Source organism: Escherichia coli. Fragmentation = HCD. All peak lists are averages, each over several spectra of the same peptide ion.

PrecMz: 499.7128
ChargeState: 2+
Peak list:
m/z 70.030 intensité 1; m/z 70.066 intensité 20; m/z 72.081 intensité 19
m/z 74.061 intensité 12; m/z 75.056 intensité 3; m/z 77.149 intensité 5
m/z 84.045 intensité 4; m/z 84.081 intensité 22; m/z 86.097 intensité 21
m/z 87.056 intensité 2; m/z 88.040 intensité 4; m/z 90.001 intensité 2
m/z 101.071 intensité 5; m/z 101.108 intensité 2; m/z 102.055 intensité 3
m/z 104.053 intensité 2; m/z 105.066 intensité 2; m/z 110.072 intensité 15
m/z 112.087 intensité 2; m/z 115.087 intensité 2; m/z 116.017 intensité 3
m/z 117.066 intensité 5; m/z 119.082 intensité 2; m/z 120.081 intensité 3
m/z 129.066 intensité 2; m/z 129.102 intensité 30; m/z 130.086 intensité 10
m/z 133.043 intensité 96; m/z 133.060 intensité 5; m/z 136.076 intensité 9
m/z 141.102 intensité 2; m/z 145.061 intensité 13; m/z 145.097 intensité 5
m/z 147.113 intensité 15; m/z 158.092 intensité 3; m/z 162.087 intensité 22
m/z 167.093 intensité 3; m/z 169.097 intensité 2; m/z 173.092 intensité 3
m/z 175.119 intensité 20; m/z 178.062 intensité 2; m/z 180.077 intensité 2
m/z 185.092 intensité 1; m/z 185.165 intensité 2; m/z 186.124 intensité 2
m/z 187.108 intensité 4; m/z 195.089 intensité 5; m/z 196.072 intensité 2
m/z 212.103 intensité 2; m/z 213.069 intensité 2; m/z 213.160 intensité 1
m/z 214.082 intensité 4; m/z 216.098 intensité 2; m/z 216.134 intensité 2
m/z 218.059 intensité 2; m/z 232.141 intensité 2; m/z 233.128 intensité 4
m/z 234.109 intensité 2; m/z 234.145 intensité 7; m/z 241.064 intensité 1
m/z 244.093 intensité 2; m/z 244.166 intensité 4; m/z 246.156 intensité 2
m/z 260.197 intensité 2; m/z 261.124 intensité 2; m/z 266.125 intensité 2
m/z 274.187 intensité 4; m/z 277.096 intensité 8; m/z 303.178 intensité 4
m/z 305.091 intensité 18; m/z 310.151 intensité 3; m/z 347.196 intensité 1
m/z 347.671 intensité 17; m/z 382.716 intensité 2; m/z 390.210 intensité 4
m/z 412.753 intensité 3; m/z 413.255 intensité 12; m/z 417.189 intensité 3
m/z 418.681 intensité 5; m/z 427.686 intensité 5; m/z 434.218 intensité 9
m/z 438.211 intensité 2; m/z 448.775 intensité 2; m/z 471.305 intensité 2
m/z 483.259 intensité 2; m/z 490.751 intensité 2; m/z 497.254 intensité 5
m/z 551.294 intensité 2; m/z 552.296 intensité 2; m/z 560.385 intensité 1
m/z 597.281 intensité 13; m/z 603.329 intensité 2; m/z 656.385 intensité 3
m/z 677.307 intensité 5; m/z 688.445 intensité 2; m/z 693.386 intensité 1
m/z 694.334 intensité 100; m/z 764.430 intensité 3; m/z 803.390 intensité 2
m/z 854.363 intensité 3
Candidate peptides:
  SGC[Carbamidomethyl]PYC[Carbamidomethyl]VR | 0.99
Modifications: carbamidomethylation on C3 and carbamidomethylation on C6
Share of listed intensity explained: 52%
Protein: Glutaredoxin 1 (grxA, P68688)
Residues whose order the peaks leave open: S1-G2
Marked peaks:
694.334: y(5)
133.043: imm. C(cam)
70.066: imm. P
175.119: y(1)
72.081: imm. V
305.091: b(3)
347.671: y(5)(2+)
597.281: y(4)
145.061: b(2)
136.076: imm. Y
434.218: y(3)
277.096: a(3)
427.686: y(6)(2+)
117.066: a(2)
677.307: y(5)-17
274.187: y(2)
854.363: y(6)
158.092: y(1)-17
417.189: y(3)-17
112.087: imm. R-17